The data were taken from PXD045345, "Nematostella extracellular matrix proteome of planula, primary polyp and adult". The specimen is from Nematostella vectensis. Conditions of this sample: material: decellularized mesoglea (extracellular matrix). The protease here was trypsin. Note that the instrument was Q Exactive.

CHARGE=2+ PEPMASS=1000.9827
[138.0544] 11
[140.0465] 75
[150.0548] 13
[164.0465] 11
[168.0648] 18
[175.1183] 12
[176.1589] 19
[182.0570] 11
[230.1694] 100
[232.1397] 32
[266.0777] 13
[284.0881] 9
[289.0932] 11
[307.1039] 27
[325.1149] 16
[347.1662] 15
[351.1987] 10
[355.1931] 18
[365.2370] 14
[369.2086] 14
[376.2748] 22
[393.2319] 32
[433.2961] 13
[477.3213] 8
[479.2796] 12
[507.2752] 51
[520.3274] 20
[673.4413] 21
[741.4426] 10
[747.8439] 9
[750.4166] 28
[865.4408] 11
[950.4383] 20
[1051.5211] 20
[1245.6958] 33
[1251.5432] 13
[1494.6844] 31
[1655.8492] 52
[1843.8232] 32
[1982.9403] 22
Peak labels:
y(1)	376.2748
y(2)	433.2961
y(3)	520.3274
y(5)	750.4166
y(6)	865.4408
y(7)	1051.5211
y(12)	1494.6844
y(12)^2+	747.8439
b(1)	393.2319
b(2)	507.2752
b(7)	950.4383
b(9)	1251.5432
a(1)	365.2370
a(2)	479.2796
tag ion	230.1694
Rank 1: [+229.1629]-YNPGSSDWDTESGK[+229.1629] (prob. 99%)
Modified residues: a TMT 6/10/11-plex tag on the N-terminus and a TMT 6/10/11-plex tag on K14 | Chemical formula: C81[13C]8H131N19[15N]2O31 | Explained intensity: 44% | Bonds covered: 8 of 13 | Residues the ladder does not order: P3-D7, T10-E11